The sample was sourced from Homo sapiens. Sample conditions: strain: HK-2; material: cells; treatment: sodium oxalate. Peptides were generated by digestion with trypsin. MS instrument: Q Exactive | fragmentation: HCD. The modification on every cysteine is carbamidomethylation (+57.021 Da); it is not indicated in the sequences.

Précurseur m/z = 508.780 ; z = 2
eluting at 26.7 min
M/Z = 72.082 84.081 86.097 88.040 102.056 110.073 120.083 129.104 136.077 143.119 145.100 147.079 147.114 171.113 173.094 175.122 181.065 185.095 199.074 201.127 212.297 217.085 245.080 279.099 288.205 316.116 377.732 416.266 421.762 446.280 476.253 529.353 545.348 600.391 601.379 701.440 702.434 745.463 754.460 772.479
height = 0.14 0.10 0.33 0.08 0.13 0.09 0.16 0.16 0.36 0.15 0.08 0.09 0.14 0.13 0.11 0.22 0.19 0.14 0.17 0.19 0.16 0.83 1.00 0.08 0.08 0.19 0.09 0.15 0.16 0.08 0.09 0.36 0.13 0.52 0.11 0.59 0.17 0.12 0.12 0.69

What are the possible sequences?
DEATALQLR (confidence 99%)

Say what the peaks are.
245.080 b2, 217.085 a2, 772.479 y7, 701.440 y6, 600.391 y5, 529.353 y4, 86.097 L/I immonium, 175.122 y1, 316.116 b3, 416.266 y3, 102.056 E immonium, 754.460 y7-H2O, 173.094 internal-AT, 377.732 y7-H2O 2+, 145.100 internal-AT-CO, 288.205 y2, 88.040 a1

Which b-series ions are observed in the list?
b2 and b3.

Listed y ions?
y1, y2, y3, y4, y5, y6 and y7.